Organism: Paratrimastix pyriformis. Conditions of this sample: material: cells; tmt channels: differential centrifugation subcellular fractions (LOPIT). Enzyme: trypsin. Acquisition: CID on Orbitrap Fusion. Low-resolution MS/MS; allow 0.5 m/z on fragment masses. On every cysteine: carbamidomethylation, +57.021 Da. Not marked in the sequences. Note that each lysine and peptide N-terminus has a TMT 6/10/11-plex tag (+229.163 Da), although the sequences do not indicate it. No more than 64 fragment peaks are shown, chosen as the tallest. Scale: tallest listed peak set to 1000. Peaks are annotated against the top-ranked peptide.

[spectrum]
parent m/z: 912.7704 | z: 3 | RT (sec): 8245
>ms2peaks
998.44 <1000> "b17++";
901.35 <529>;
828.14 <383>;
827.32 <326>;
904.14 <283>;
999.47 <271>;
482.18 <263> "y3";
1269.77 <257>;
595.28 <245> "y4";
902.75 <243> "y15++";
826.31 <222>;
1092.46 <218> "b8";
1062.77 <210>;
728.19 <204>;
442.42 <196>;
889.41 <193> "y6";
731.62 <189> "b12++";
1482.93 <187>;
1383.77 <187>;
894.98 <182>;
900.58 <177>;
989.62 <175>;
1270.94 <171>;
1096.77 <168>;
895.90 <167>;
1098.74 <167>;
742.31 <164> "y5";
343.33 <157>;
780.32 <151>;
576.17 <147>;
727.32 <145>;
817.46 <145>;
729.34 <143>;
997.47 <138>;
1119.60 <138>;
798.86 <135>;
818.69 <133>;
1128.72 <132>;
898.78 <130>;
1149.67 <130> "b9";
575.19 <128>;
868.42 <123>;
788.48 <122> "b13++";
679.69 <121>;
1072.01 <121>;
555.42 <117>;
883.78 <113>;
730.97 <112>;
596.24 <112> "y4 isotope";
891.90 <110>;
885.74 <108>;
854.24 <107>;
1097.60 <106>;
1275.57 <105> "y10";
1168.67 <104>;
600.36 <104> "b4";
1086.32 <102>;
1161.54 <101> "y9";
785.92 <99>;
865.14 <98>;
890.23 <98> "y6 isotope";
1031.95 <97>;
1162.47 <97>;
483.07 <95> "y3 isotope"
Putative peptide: GILSM(+15.99)ANCGPNTNGSQFFLCFR
Chance of being right: 0.99
Alternative assignments: none
Elemental formula: C115[13C]4H183N32[15N]O35S3
Calculated monoisotopic mass: 2735.2821 Da
Mass error: +2.7 ppm
Cleavages seen: 10 of 21
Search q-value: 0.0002
Protein: peptidylprolyl isomerase (PAPYR_6944, A0ABQ8UJG5)
Organism: Paratrimastix pyriformis
Measured neutral mass: 2735.289 Da